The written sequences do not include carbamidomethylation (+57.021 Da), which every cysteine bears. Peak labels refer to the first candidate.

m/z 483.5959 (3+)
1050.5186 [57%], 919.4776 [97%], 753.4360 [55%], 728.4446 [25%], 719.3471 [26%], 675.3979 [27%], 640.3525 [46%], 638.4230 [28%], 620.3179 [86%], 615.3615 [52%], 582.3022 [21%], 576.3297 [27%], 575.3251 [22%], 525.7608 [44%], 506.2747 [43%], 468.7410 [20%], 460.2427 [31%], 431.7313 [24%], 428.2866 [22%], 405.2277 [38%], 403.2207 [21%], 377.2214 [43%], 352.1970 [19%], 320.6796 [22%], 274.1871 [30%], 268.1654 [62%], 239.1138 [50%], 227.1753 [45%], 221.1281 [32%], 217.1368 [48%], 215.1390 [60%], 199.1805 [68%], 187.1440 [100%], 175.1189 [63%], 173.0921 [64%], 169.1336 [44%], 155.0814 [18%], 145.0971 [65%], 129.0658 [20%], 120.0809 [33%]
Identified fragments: y1 +R 175.1189, y2 +V 274.1871, y3 +M 405.2277, y4 +T 506.2747, y5 +N 620.3179, y6^2+ +K[GG] 431.7313, y7 +G 919.4776, y7^2+ 460.2427, y8 +M 1050.5186, y8^2+ 525.7608, y9^2+ +L 582.3022, b2 +AT 173.0921, b2-H2O 155.0814, b3-H2O 268.1654, a2 145.0971, internal TI-CO 187.1440, internal IL-CO 199.1805, internal TI 215.1390, internal IL 227.1753
Possible sequences: {"ATILMGK[GG]NTMVR": "99%"}
PTMs: a diglycine remnant of ubiquitin on K7
Calculated monoisotopic mass: 1447.7639 Da
Share of listed intensity explained: 60%
Cleavages seen: 10 of 11
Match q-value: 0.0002
From protein: 60S acidic ribosomal protein P0 (A0A0F7SKR3)
Location: 49-60
Precursor neutral mass: 1447.766 Da
Order taken from the database: A1-T2

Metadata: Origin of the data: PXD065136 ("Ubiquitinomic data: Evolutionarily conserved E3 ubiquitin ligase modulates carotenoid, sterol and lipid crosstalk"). Organism(s): Phaffia rhodozyma. Proteins were subjected to digestion with trypsin. Instrument: Q Exactive HF-X (fragmentation by HCD).